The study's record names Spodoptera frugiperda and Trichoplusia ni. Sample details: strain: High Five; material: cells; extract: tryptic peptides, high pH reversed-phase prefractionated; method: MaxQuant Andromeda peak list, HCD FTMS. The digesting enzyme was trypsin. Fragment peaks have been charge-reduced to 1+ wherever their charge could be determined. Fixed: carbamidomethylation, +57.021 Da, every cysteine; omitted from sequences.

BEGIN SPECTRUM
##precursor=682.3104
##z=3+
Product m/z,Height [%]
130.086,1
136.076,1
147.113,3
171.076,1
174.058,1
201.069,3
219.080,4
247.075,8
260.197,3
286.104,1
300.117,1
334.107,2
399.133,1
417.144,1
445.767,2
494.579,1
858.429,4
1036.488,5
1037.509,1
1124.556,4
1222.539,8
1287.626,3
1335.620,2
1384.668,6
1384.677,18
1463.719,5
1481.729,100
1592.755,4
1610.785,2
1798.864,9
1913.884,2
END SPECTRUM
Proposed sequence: MDSTEPPYSESRFEEIK
P(correct): 0.99
Modified residues: none; Calculated monoisotopic mass: 2043.9095 Da; Bonds covered: 10 of 16; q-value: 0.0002; Observed mass: 2043.909 Da
Ions assigned: y1-NH3 (130.09), imm. Y (136.08), y1 (147.11), a2 (219.08), b2 (247.08), y2 (260.20), b3 (334.11), b4-H2O (417.14), y9 (1124.56), y10 (1287.63), y11 (1384.68), y12-H2O (1463.72), y12 (1481.73), y13-H2O (1592.76), y13 (1610.79), y15 (1798.86), y16 (1913.88)